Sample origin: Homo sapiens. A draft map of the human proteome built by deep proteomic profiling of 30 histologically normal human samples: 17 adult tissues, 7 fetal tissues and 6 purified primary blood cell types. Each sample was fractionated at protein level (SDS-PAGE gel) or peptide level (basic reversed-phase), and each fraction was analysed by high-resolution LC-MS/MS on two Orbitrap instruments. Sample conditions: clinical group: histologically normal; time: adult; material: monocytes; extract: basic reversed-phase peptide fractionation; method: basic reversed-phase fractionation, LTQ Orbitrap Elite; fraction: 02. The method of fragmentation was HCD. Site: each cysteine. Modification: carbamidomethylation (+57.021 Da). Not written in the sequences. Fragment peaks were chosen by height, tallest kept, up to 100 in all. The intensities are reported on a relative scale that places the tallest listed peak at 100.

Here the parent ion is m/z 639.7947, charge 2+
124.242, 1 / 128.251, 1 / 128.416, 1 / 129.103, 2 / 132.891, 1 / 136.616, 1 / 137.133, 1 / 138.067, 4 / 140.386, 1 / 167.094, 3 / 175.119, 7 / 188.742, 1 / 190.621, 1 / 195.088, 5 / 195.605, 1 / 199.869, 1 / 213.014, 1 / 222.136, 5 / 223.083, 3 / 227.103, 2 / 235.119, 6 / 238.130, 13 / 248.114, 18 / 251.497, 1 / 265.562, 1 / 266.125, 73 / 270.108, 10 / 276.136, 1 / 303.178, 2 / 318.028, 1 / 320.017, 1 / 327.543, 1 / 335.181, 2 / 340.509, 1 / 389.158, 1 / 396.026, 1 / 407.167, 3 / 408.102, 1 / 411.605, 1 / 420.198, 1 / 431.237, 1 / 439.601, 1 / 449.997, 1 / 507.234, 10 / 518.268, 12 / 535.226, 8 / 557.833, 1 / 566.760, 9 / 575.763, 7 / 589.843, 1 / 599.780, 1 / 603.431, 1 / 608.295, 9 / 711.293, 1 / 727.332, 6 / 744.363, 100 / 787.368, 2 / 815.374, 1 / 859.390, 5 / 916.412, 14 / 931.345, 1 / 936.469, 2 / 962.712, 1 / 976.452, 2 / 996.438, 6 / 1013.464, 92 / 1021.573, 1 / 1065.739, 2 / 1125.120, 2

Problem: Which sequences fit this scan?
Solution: AGHPGDPESQQR
Match probability: 99%
Next best: -

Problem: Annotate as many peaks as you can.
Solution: y1 at 175.119, y2 at 303.178, y3 at 431.237, y4 at 518.268, y6 at 744.363, y7 at 859.390, y8 at 916.412, y9 at 1013.464, y9++ at 507.234, y10++ at 575.763, b3 at 266.125, b5 at 420.198, b6 at 535.226, y6-NH3 at 727.332, y9-NH3 at 996.438, y10-H2O++ at 566.760, b3-H2O at 248.114, a3 at 238.130, int. GH-CO at 167.094, int. GH at 195.088, int. PE at 227.103, int. HP at 235.119, int. PGD at 270.108, int. HPGD at 407.167

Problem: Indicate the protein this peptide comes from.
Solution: Talin-1 (TLN1, Q9Y490), residues 1173 to 1184.

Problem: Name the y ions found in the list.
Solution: y1, y2, y3, y4, y6, y7, y8, y9 and y10.